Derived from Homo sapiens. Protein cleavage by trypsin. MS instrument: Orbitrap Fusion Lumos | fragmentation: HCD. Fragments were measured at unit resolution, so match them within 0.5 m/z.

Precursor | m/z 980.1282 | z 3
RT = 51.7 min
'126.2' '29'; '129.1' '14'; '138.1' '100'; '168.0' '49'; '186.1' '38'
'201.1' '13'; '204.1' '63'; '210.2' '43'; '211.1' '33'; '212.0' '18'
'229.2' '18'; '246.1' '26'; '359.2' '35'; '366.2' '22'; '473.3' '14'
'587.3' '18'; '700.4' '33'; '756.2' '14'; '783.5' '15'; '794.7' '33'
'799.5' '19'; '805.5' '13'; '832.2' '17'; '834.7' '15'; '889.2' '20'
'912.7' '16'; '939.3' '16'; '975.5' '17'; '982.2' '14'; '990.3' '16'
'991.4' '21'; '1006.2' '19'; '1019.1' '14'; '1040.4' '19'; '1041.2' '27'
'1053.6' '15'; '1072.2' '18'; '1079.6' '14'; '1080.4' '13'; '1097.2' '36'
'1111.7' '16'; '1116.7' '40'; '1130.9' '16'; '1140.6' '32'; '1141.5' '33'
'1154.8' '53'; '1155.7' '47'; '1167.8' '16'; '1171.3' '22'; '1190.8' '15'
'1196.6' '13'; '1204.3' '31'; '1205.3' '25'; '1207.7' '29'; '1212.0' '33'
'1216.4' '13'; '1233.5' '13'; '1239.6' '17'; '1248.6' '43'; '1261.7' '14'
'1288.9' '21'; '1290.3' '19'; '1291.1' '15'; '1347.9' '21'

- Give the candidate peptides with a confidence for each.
  MNNGDVDLTSDRYSMVGGNLVINNPDK (0.99)

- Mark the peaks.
  y1-H2O at 129.1; b2 at 246.1; y3 at 359.2; y4 at 473.3; y5 at 587.3; y6 at 700.4; y7 at 799.5; y16++ at 889.2; y8 at 912.7; y18++ at 990.3; y19++ at 1040.4; y20++ at 1097.2; y11 at 1140.6; y21++ at 1154.8; b22-H2O++ at 1167.8; y22++ at 1204.3; b23++ at 1233.5; y12 at 1239.6; y23++ at 1261.7; y24++ at 1290.3

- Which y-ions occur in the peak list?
  y3, y4, y5, y6, y7, y8, y11, y12, y16, y18, y19, y20, y21, y22, y23 and y24.

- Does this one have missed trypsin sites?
  1; cleavage was missed after R12.